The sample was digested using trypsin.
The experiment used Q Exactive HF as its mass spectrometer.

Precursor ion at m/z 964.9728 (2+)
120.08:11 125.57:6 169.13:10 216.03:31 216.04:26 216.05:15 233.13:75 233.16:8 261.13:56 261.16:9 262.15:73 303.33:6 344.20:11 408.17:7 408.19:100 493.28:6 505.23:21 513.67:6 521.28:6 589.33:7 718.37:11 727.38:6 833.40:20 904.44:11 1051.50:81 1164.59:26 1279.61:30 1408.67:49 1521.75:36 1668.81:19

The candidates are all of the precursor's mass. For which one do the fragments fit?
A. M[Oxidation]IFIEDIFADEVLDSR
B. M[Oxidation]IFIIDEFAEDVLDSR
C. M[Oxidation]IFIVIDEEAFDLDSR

A. A count of matched b and y ions gives 14 for A, 11 for B and 7 for C.

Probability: 99%
Explained peaks:
  262.15 y2
  589.33 y5
  718.37 y6
  833.40 y7
  904.44 y8
  1051.50 y9
  1164.59 y10
  1279.61 y11
  1408.67 y12
  1521.75 y13
  1668.81 y14
  261.13 b2
  408.19 b3
  521.28 b4
  344.20 b3-CH4SO
  233.13 a2
  493.28 a4
  233.16 int. IF-CO
  261.16 int. IF
  505.23 int. FIED
  120.08 immonium F